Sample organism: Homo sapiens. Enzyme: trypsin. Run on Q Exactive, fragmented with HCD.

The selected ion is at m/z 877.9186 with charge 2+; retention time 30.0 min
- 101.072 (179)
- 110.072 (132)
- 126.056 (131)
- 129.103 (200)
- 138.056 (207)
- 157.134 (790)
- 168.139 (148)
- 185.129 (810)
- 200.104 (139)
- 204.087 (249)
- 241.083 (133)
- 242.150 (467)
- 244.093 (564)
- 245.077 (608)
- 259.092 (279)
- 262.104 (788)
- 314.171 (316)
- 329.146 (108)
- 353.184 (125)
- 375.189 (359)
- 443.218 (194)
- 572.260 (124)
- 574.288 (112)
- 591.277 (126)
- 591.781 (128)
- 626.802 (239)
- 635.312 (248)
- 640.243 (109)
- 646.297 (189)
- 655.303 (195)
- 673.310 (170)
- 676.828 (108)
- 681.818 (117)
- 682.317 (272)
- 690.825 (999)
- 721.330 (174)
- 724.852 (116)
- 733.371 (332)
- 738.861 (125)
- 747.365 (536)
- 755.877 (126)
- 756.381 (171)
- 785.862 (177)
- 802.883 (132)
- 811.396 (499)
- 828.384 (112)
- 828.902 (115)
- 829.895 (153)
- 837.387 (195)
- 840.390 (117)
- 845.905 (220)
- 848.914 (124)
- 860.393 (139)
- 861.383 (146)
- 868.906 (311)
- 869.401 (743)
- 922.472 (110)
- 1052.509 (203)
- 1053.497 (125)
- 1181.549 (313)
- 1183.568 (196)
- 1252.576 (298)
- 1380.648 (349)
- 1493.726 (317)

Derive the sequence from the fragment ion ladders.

The neutral mass is 1753.823 Da for the 2+ precursor at m/z 877.9186.

y series, read from the C-terminus, starting from water plus a proton (19.018):
y2 262.104: +243.086 = a gap (could be D + Q, or E + N, or G + W, in either order)
y3 375.189: +113.085 = L/I
y5 574.288: +199.099 = a gap (could be A + Q, in either order)
y7 840.390: +266.102 = a gap (could be E + H, in either order)
y 1183.568: +343.178 = an open gap
MH+ exceeds the last y ion by 571.26, corresponding to an open gap

Stepping through the b ions from the N-terminus, beginning from a proton (1.007):
b2 185.129: +184.122 = a gap (could be A + L/I, in either order)
b3 314.171: +129.042 = E
b4 443.218: +129.047 = E
b5 572.260: +129.042 = E
b6 673.310: +101.050 = T
b 1052.509: +379.199 = an open gap
b 1181.549: +129.040 = E
b 1252.576: +71.027 = A
b 1380.648: +128.072 = Q
b 1493.726: +113.078 = L/I
Last b -> MH+ - H2O (whole peptide): 243.09 = a gap (could be D + Q, or E + N, or G + W, in either order)

Across the two ladders, b 673.310 to the complement of y 840.390: 242.14 = a gap (could be E + L/I, or K + N, in either order)
Across the two ladders, b 1052.509 to the complement of y 840.390: 137.06 = H

These singly charged ions give only part of the sequence: <184.122>EEET<242.14>HEAQL<243.086>. Any L could be I.

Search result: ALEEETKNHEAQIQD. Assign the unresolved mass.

AL weighs 184.121, for the gap of 184.122.
KN weighs 242.138, for the gap of 242.14.
QD weighs 243.086, for the gap of 243.086.
The whole peptide comes to 1753.812 Da, against 1753.823 measured.

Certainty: 99%
Peak assignments:
ion	m/z
y2	262.104
y3	375.189
y5	574.288
y7	840.390
y10	1183.568
y12²⁺	721.330
y13²⁺	785.862
b2	185.129
b3	314.171
b4	443.218
b5	572.260
b6	673.310
b9	1052.509
b10	1181.549
b10²⁺	591.277
b11	1252.576
b11²⁺	626.802
b12	1380.648
b12²⁺	690.825
b13	1493.726
b13²⁺	747.365
b14²⁺	811.396
y2-H2O	244.093
y2-NH3	245.077
b6-H2O	655.303
b12-H2O²⁺	681.818
b12-NH3²⁺	682.317
b13-NH3²⁺	738.861
b14-NH3²⁺	802.883
a2	157.134
precursor-H2O²⁺	868.906
precursor-NH3²⁺	869.401
int(AQ)	200.104
int(EE-H2O)	241.083
int(QI)	242.150
int(EE)	259.092
int(EAQ)	329.146
immonium Q	101.072
immonium H	110.072
b10²⁺ 13C	591.781